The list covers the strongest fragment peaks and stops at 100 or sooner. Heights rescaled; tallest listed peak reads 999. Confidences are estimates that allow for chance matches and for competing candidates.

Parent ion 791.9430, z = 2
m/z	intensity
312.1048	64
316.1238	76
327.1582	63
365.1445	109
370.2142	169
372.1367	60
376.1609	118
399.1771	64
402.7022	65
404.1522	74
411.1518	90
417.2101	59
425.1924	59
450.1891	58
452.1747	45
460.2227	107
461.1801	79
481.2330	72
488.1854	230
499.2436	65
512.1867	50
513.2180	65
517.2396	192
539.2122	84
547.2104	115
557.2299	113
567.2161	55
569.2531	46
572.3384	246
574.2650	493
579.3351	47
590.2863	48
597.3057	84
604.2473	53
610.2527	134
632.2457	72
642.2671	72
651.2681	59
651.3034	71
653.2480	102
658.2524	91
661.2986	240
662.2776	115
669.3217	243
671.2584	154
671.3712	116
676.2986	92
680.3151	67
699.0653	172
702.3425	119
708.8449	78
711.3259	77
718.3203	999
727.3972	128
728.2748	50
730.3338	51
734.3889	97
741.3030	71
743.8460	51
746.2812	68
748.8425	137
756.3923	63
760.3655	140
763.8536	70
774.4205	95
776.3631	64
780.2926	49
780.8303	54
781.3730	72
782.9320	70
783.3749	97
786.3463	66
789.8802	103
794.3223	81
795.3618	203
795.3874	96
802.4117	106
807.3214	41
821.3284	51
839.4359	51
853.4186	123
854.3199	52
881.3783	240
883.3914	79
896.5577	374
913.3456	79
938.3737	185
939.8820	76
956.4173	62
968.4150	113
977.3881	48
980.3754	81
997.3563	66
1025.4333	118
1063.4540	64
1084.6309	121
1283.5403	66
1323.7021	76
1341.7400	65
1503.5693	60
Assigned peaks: y6 at 572.3384 | y9 +PVK at 896.5577 | y11 +ST at 1084.6309 | y13 +QE at 1341.7400 | y13++ at 671.3712 | b3 +LQQ at 370.2142 | b4 +E at 499.2436 | b13 at 1323.7021 | b4-H2O at 481.2330 | b5-NH3 at 569.2531 | b6-H2O at 669.3217 | precursor-H2O++ at 782.9320
Putative peptide: LQQESTPVKPSAGLK
Match probability: 0.90
Monoisotopic mass: 1581.8726 Da
Mass error: -0.7 ppm
Bonds covered: 6 of 14
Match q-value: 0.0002
Precursor neutral mass: 1581.871 Da

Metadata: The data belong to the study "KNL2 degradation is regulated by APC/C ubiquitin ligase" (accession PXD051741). Origin (species): Arabidopsis thaliana. Conditions of this sample: extract: IgG bead affinity purification, in-gel tryptic digest. Proteins were proteolysed with trypsin. Mass spectrometer used: maXis.